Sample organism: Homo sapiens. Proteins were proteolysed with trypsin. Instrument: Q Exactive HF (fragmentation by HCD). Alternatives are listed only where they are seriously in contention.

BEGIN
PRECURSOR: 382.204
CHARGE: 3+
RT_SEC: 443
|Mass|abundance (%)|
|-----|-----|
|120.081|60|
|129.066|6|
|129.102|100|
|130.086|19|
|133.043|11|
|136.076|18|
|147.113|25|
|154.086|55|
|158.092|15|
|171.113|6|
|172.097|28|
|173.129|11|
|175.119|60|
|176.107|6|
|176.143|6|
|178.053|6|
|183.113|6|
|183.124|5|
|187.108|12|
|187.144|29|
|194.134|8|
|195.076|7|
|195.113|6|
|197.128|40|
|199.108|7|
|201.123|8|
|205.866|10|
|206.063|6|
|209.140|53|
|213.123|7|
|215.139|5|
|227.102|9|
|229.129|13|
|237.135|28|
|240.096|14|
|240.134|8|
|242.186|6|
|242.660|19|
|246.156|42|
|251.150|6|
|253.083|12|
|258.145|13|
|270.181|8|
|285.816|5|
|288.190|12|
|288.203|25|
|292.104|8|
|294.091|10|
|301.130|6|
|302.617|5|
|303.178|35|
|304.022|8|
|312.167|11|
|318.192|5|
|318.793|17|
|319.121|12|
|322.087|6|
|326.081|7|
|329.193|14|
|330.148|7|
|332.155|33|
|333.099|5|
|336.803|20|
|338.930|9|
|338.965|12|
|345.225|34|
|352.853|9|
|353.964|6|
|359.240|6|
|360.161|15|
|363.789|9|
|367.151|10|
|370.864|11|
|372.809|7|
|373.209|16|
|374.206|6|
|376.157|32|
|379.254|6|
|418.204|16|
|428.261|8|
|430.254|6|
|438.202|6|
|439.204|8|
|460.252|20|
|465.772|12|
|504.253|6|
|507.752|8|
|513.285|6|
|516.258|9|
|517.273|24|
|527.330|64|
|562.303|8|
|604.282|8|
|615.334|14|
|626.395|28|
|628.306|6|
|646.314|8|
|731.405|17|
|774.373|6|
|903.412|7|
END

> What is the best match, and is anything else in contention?
LKEQEGDVAR (confidence 99%)

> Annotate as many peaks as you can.
- y1-NH3, 158.09
- y1, 175.12
- y2-NH3, 229.13
- b2, 242.19
- y2, 246.16
- y3, 345.23
- y4, 460.25
- y9^2, 516.26
- y5, 517.27
- y6-H2O, 628.31
- y6, 646.31
- y7, 774.37
- y8, 903.41

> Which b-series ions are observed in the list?
b2.

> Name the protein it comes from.
Bcl-2-like protein 10 (BCL2L10, Q9HD36), residues 127 to 136.